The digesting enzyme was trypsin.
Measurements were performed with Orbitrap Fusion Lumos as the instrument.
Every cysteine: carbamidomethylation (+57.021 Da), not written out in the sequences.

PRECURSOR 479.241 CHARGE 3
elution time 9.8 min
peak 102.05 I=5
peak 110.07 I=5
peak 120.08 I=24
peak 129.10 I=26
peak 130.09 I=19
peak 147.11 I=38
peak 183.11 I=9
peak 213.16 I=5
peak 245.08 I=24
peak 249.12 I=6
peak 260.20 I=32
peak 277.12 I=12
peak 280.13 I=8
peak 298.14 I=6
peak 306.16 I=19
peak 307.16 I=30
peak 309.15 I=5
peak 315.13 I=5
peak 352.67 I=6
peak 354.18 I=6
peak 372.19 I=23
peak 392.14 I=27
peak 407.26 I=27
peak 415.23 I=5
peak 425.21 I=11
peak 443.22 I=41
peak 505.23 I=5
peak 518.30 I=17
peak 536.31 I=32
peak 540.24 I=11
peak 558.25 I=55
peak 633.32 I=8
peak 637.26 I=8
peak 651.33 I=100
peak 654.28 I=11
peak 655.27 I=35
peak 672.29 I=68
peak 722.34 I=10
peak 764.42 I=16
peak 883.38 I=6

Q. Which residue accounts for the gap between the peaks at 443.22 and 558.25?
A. Here the gap is 115.03, a match for aspartate (D) with its residue mass of 115.03.

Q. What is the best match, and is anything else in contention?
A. KGGEADNLDEFLK (99%)

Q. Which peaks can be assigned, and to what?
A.
102.05: E immonium
120.08: F immonium
129.10: y1-H2O
130.09: y1-NH3
147.11: y1
245.08: int(DE)
249.12: int(EF-CO)
260.20: y2
277.12: int(EF)
315.13: int(GGEA)
354.18: b4-H2O
372.19: b4
392.14: int(DEF)
407.26: y3
415.23: a5
425.21: b5-H2O
443.22: b5
505.23: int(LDEF)
518.30: y4-H2O
536.31: y4
540.24: b6-H2O
558.25: b6
633.32: y5-H2O
651.33: y5
654.28: b7-H2O
655.27: b7-NH3
672.29: b7
764.42: y6
883.38: b9-NH3

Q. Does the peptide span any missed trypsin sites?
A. Yes, 1; the enzyme did not cut after K1.

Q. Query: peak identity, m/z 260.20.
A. Peak m/z 260.20 -> y2: the last 2 residues (LK), charge 1+.